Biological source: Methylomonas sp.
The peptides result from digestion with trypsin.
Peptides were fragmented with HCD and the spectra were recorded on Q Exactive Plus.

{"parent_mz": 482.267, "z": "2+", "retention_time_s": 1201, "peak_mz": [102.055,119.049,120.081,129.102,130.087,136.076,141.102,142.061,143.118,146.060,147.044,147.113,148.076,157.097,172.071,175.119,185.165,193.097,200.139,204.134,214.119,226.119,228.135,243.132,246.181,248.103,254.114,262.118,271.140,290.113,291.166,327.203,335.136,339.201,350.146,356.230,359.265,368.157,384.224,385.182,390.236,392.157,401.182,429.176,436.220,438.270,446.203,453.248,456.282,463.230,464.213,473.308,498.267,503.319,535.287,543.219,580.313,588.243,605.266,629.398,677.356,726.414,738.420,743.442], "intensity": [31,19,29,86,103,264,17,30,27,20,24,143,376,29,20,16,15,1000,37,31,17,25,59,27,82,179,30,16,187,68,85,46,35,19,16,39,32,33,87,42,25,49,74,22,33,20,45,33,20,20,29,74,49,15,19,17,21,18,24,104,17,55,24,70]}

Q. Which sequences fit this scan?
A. [Carbamidomethyl]-YNGVNLVK [highly likely]

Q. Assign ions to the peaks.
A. {"193.10": "a1", "136.08": "Imm-Y", "271.14": "internal-NGV", "147.11": "y1", "629.40": "y6", "130.09": "y1-NH3", "384.22": "internal-GVNL", "129.10": "y1-H2O", "246.18": "y2", "473.31": "y4", "743.44": "y7", "228.14": "internal-NL", "726.41": "y7-NH3", "392.16": "b3", "327.20": "internal-VNL", "385.18": "internal-NGVN", "200.14": "internal-NL-CO", "335.14": "b2", "359.27": "y3", "157.10": "internal-GV", "605.27": "b5", "172.07": "internal-NG", "456.28": "y4-NH3", "588.24": "b5-NH3", "214.12": "internal-VN"}

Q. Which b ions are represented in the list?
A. b2, b3 and b5.

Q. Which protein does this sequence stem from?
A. 3-hexulose-6-phosphate synthase (A1355_08830, A0A177NG15, Methylomonas koyamae), residues 41 to 48; it is shared, with other genes numbering 1.